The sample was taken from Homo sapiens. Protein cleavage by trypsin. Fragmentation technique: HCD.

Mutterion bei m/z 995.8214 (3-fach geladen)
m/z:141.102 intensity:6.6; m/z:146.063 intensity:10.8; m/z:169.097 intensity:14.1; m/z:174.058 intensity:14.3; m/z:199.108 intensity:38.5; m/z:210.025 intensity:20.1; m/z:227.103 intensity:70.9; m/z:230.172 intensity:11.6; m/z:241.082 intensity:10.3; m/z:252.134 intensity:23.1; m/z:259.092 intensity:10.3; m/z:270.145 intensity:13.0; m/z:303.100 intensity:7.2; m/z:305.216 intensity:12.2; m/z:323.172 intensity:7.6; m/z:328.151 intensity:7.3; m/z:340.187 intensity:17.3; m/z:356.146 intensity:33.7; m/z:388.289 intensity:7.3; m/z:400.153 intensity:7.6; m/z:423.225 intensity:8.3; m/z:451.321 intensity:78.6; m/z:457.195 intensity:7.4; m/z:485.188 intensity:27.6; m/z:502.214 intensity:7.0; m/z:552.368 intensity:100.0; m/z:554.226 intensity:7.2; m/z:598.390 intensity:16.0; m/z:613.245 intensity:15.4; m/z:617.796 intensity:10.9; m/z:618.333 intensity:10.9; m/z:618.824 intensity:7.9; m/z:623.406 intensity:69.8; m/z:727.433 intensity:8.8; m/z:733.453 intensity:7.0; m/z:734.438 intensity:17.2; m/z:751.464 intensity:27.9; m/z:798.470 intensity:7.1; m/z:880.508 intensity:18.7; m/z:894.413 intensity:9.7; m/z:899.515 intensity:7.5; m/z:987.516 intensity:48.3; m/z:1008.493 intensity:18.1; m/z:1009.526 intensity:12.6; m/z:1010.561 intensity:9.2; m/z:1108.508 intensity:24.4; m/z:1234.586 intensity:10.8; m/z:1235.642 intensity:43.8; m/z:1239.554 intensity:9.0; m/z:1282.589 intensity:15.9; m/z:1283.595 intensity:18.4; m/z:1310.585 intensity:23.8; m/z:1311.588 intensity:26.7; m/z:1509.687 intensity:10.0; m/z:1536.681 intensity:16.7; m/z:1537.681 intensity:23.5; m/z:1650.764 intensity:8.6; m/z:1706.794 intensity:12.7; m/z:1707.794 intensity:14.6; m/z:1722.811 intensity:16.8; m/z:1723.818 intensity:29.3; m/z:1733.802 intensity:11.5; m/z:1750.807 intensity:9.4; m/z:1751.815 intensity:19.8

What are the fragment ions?
y1 = 451.321 | y2 = 552.368 | y3 = 623.406 | y4 = 751.464 | y5 = 880.508 | y8 = 1235.642 | y8^2 = 618.333 | b1 = 174.058 | b2 = 303.100 | b3 = 400.153 | b10 = 1108.508 | b11 = 1239.554 | b12 = 1310.585 | b14 = 1536.681 | b16 = 1750.807 | y4-H2O = 733.453 | y4-NH3 = 734.438 | b5-H2O = 554.226 | b16-NH3 = 1733.802 | a1 = 146.063 | a12 = 1282.589 | a16 = 1722.811 | int PA-CO = 141.102 | int PA = 169.097 | int TP = 199.108 | int EP = 227.103 | int EE-H2O = 241.082 | int PAT-H2O = 252.134 | int EE = 259.092 | int PAT = 270.145 | int TPE = 328.151 | int PEL = 340.187 | int PEE = 356.146 | int TPEE = 457.195 | int PEEE = 485.188 | int PEEEQ = 613.245 | intact tag = 305.216 | a12+i = 1283.595 | b12+i = 1311.588 | b14+i = 1537.681 | a16+i = 1723.818

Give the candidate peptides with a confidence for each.
(+42.01)-MEPATAPRPDMAPELTPEEEQATK(+304.21) 99%

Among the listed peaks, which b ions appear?
b1, b2, b3, b10, b11, b12, b14 and b16.

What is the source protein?
Tyrosine-protein phosphatase non-receptor type 9 (PTPN9, P43378), residues 1 to 24.